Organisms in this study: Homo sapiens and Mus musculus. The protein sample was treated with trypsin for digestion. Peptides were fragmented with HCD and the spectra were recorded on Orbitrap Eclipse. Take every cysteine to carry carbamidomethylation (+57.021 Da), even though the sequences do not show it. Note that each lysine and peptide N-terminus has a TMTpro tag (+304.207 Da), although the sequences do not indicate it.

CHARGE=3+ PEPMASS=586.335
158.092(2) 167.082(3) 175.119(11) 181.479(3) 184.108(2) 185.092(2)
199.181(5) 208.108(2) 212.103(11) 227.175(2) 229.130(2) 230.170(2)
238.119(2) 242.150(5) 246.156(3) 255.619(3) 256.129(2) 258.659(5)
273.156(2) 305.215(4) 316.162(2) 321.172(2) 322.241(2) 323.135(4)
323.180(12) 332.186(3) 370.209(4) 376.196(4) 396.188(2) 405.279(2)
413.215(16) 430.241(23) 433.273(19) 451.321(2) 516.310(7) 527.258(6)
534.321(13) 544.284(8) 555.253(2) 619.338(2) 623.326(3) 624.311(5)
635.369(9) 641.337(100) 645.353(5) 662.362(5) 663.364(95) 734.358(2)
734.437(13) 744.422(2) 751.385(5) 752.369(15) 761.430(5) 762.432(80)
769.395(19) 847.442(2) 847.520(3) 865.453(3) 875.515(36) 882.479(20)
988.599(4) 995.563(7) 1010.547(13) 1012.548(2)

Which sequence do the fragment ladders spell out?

The precursor sits at m/z 586.335 with charge 3+, so the neutral mass is 1755.983 Da.

y series, read from the C-terminus, beginning at water plus a proton (19.018):
y1 175.119: +156.101 = R
y2 246.156: +71.037 = A
y4 430.241: +184.085 = tentatively P + S, order unknown
y5 544.284: +114.043 = N
y6 641.337: +97.053 = P
y7 769.395: +128.058 = Q
y8 882.479: +113.084 = L/I
y9 995.563: +113.084 = L/I
Between the last y ion and the whole peptide (MH+): 761.43 = an open gap

b-ion ladder, read starting at the N-terminus, from a single proton (1.007):
b1 433.273: +432.266 = Q with the terminal +304.21
b2 534.321: +101.048 = T
b3 663.364: +129.043 = E
b4 762.432: +99.068 = V
b5 875.515: +113.083 = L/I
b6 988.599: +113.084 = L/I

Putting the steps together: QTEVLLQPN[184.085 Da]AR. This is not a full sequence. I and L are not distinguished.

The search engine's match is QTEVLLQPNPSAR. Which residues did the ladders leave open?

184.085: PS, 184.085 by calculation
The whole peptide comes to 1755.980 Da, against 1755.983 measured.

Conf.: 99%
Identified fragments:
y6: 641.337
b3: 663.364
b4: 762.432
b5: 875.515
y4: 430.241
y8: 882.479
y7: 769.395
b1: 433.273
y4-NH3: 413.215
y7-NH3: 752.369
a4: 734.437
b2: 534.321
y1: 175.119
internal-PN: 212.103
a3: 635.369
y5: 544.284
y9: 995.563
b2-H2O: 516.310
y5-NH3: 527.258
b3-H2O: 645.353
y6-NH3: 624.311
y7-H2O: 751.385
internal-LL-CO: 199.181
internal-LQ: 242.150
whole tag: 305.215
b6: 988.599
y7-H2O²⁺: 376.196
internal-PS-H2O: 167.082
a5: 847.520
y8-NH3: 865.453
y6-H2O: 623.326
y2: 246.156
y1-NH3: 158.092
internal-PSA: 256.129
internal-PN-CO: 184.108
internal-PS: 185.092
internal-PSA-H2O: 238.119
a1: 405.279
y3-NH3: 316.162
y2-NH3: 229.130
internal-PNPS: 396.188
b4-H2O: 744.422
internal-LL: 227.175
y6²⁺: 321.172